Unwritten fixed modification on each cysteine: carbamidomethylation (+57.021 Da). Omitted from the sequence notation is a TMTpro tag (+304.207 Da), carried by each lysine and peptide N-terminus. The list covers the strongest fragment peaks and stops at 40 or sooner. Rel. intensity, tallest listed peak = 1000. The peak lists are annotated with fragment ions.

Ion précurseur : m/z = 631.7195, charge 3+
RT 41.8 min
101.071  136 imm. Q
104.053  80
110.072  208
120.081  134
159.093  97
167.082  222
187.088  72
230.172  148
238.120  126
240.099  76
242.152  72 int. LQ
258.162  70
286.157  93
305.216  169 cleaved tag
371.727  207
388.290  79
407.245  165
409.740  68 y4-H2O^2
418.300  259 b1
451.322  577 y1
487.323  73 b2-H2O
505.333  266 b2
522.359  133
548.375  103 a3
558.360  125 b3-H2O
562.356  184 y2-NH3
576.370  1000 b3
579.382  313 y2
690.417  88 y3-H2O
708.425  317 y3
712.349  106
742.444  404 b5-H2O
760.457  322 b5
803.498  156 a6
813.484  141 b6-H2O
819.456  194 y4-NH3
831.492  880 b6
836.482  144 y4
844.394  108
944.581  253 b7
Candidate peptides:
  LSAPSALLQEQK, probability 0.99
PTMs: only the fixed ones
Backbone bonds with an ion: 10 of 11
Stretches of unproven order: P4-S5

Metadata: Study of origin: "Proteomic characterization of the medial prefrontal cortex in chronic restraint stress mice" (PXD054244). The origin of the sample is Mus musculus. Protease for the digest: trypsin. The instrument used was Orbitrap Fusion Lumos.